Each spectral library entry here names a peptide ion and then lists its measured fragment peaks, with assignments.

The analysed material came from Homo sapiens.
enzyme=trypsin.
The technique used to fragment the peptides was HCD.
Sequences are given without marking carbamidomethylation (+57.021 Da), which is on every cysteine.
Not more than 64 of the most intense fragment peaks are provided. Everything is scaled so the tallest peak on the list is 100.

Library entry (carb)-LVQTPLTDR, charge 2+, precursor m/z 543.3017
pic 101.071 / 15 <imm Q>
pic 102.055 / 3
pic 117.103 / 5
pic 119.082 / 3
pic 120.081 / 15
pic 127.087 / 5
pic 129.102 / 72 <a1>
pic 136.076 / 4
pic 155.082 / 4
pic 157.097 / 100 <b1>
pic 163.087 / 4
pic 171.113 / 4
pic 173.129 / 4
pic 175.119 / 17 <y1>
pic 183.113 / 5
pic 185.092 / 5
pic 185.128 / 7
pic 185.165 / 25
pic 199.181 / 4
pic 201.124 / 4
pic 202.119 / 5 <QT-CO internal>
pic 211.108 / 3
pic 211.144 / 5 <PL internal>
pic 212.103 / 7 <QT-H2O internal>
pic 213.087 / 7
pic 213.160 / 20
pic 227.176 / 5
pic 228.134 / 27 <VQ internal>
pic 228.171 / 5 <a2>
pic 230.114 / 18 <QT internal>
pic 242.149 / 5
pic 256.166 / 27 <b2>
pic 271.141 / 4
pic 273.192 / 5
pic 290.146 / 4 <y2>
pic 301.169 / 15 <y5²⁺>
pic 325.151 / 4
pic 329.182 / 12 <VQT internal>
pic 341.220 / 6
pic 342.688 / 5 <y6-H2O²⁺>
pic 384.225 / 6 <b3>
pic 391.194 / 7 <y3>
pic 397.711 / 7
pic 398.204 / 8
pic 406.717 / 21 <y7-H2O²⁺>
pic 444.232 / 5
pic 456.251 / 11 <y8-H2O²⁺>
pic 485.273 / 5 <b4>
pic 504.278 / 5 <y4>
pic 512.793 / 4
pic 514.287 / 4
pic 525.784 / 5
pic 601.331 / 99 <y5>
pic 615.334 / 4
pic 658.353 / 6
pic 701.396 / 3
pic 702.379 / 65 <y6>
pic 795.397 / 4
pic 812.427 / 17 <y7-H2O>
pic 813.411 / 18 <y7-NH3>
pic 830.437 / 64 <y7>
pic 886.523 / 6
pic 911.491 / 4 <b8>
pic 929.505 / 26 <y8>
Estimated confidence: 0.99

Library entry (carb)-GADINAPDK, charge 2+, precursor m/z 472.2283
pic 101.035 / 45 <b1>
pic 101.071 / 42
pic 102.055 / 8
pic 115.051 / 12
pic 115.087 / 10
pic 129.066 / 32
pic 129.103 / 21 <y1-H2O>
pic 130.087 / 8 <y1-NH3>
pic 143.082 / 15
pic 144.077 / 20 <a2>
pic 147.113 / 31 <y1>
pic 155.127 / 8
pic 157.097 / 7
pic 157.134 / 16
pic 172.072 / 51 <b2>
pic 173.056 / 6
pic 185.092 / 7 <PD-CO internal>
pic 185.128 / 12
pic 186.088 / 6 <NA internal>
pic 187.072 / 9 <AD internal>
pic 198.088 / 7
pic 201.124 / 23 <DI-CO internal>
pic 213.087 / 6 <PD internal>
pic 214.101 / 11
pic 214.119 / 26
pic 218.150 / 6
pic 226.155 / 7
pic 228.134 / 12 <IN internal>
pic 229.119 / 13 <DI internal>
pic 242.150 / 8
pic 244.093 / 39
pic 244.166 / 100
pic 256.129 / 8
pic 256.165 / 7
pic 260.197 / 14
pic 262.140 / 8 <y2>
pic 287.099 / 42 <b3>
pic 313.115 / 6
pic 314.171 / 6
pic 317.146 / 6
pic 329.182 / 7 <y6²⁺>
pic 348.693 / 6
pic 359.193 / 68 <y3>
pic 372.188 / 6 <a4>
pic 384.234 / 6
pic 400.183 / 6 <b4>
pic 414.237 / 6
pic 414.272 / 6
pic 430.230 / 29 <y4>
pic 430.303 / 26
pic 442.278 / 24
pic 485.281 / 8
pic 527.247 / 8 <y5-NH3>
pic 544.273 / 66 <y5>
pic 586.329 / 25
pic 657.358 / 37 <y6>
pic 697.362 / 10
pic 703.360 / 6
pic 714.388 / 17
pic 730.372 / 8
pic 755.359 / 7 <y7-NH3>
pic 772.384 / 69 <y7>
pic 801.408 / 6
pic 843.421 / 14 <y8>
Estimated confidence: 0.99

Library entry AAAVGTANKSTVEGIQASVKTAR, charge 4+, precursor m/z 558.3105
pic 101.071 / 33 <imm Q>
pic 102.055 / 26 <imm E>
pic 104.052 / 8
pic 110.071 / 37
pic 115.087 / 52 <a2>
pic 120.081 / 33
pic 129.102 / 100
pic 130.050 / 8
pic 136.075 / 27
pic 137.116 / 64
pic 143.081 / 74 <b2>
pic 143.118 / 54
pic 147.112 / 10
pic 155.081 / 9
pic 157.097 / 10
pic 159.076 / 8
pic 169.096 / 21
pic 171.113 / 9
pic 173.128 / 24
pic 175.119 / 23 <y1>
pic 181.139 / 8
pic 183.112 / 10
pic 201.123 / 45
pic 212.102 / 8
pic 214.118 / 53 <b3>
pic 229.118 / 57
pic 235.092 / 37
pic 242.149 / 8 <AAV internal>
pic 263.088 / 10
pic 285.191 / 9
pic 358.159 / 19
pic 396.266 / 9
pic 421.744 / 7 <y8-H2O²⁺>
pic 422.240 / 22 <y8-NH3²⁺>
pic 430.749 / 8 <y8²⁺>
pic 450.752 / 20
pic 461.578 / 9
pic 475.297 / 8 <y4>
pic 502.220 / 8
pic 515.801 / 11 <y10²⁺>
pic 540.282 / 9
pic 548.778 / 8
pic 574.366 / 11 <y5>
pic 580.320 / 20 <y11²⁺>
pic 621.006 / 8 <y18³⁺>
pic 623.338 / 23
pic 627.382 / 42
pic 640.010 / 25 <y19³⁺>
pic 640.347 / 40 <y19³⁺ iso1>
pic 642.316 / 9
pic 642.805 / 7
pic 661.399 / 37 <y6>
pic 673.031 / 8 <y20³⁺>
pic 724.398 / 11
pic 732.432 / 38 <y7>
pic 756.413 / 9
pic 758.409 / 8
pic 854.437 / 9 <b10-NH3>
pic 860.488 / 29 <y8>
pic 885.448 / 19
pic 887.458 / 26
pic 1002.483 / 27
pic 1003.450 / 26
pic 1030.586 / 8 <y10>
Estimated confidence: 0.99

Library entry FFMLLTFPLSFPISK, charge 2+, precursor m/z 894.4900
pic 120.081 / 70 <imm F>
pic 123.081 / 11
pic 129.102 / 24 <y1-H2O>
pic 136.075 / 21
pic 141.066 / 10
pic 171.112 / 8
pic 174.992 / 59
pic 175.119 / 14
pic 176.989 / 9
pic 183.148 / 13 <PL-CO internal>
pic 211.144 / 10 <PL internal>
pic 217.135 / 12
pic 221.127 / 11
pic 234.145 / 17 <y2>
pic 250.999 / 24
pic 252.996 / 16
pic 267.148 / 53 <a2>
pic 272.161 / 9
pic 289.702 / 10
pic 295.143 / 97 <b2>
pic 314.401 / 10
pic 327.008 / 15
pic 329.005 / 16
pic 339.758 / 10
pic 358.739 / 13
pic 426.182 / 22 <b3>
pic 444.278 / 100 <y4>
pic 450.150 / 11
pic 622.304 / 17
pic 670.358 / 13
pic 678.380 / 15 <y6>
pic 733.036 / 13
pic 888.519 / 75 <y8>
pic 973.625 / 15
pic 1035.589 / 41 <y9>
pic 1100.331 / 18
pic 1136.632 / 44 <y10>
pic 1249.713 / 40 <y11>
pic 1301.686 / 17
Estimated confidence: 0.99

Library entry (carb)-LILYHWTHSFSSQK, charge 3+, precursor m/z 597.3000
pic 120.081 / 93 <imm F>
pic 129.102 / 100 <a1>
pic 130.065 / 11
pic 130.086 / 18 <y1-NH3>
pic 136.075 / 65 <imm Y>
pic 147.112 / 31 <y1>
pic 157.061 / 7
pic 157.097 / 36 <b1>
pic 159.091 / 16 <imm W>
pic 169.133 / 13
pic 173.128 / 12
pic 175.119 / 28
pic 176.107 / 14
pic 183.149 / 6
pic 185.164 / 12
pic 186.124 / 6
pic 197.128 / 17
pic 199.180 / 28 <IL-CO internal>
pic 200.139 / 7
pic 202.082 / 29
pic 213.159 / 6
pic 217.135 / 12
pic 221.128 / 6
pic 227.174 / 14 <IL internal>
pic 233.164 / 11
pic 240.134 / 12
pic 245.129 / 6
pic 249.159 / 15
pic 260.197 / 6
pic 270.180 / 28 <b2>
pic 278.110 / 9
pic 301.128 / 19 <YH internal>
pic 359.239 / 11
pic 414.214 / 15 <LYH internal>
pic 453.281 / 14
pic 499.287 / 6
pic 545.319 / 17
pic 579.311 / 6
pic 607.311 / 6
pic 612.379 / 21
pic 614.289 / 6
pic 622.792 / 24 <y10²⁺>
pic 654.872 / 11
pic 683.336 / 19 <y6>
pic 704.325 / 17 <y11²⁺>
pic 704.826 / 18 <y11²⁺ iso1>
pic 711.436 / 16
pic 720.389 / 14
pic 751.310 / 6
pic 760.864 / 19 <y12²⁺>
pic 761.368 / 27 <y12²⁺ iso1>
pic 793.409 / 11
pic 817.409 / 12 <y13²⁺>
pic 820.398 / 6 <y7>
pic 851.431 / 11
pic 852.442 / 16
pic 853.433 / 14
pic 863.414 / 22
pic 864.405 / 20
pic 902.520 / 23
pic 903.528 / 49
pic 921.433 / 22 <y8>
pic 964.456 / 24
pic 1107.517 / 18 <y9>
Estimated confidence: 0.90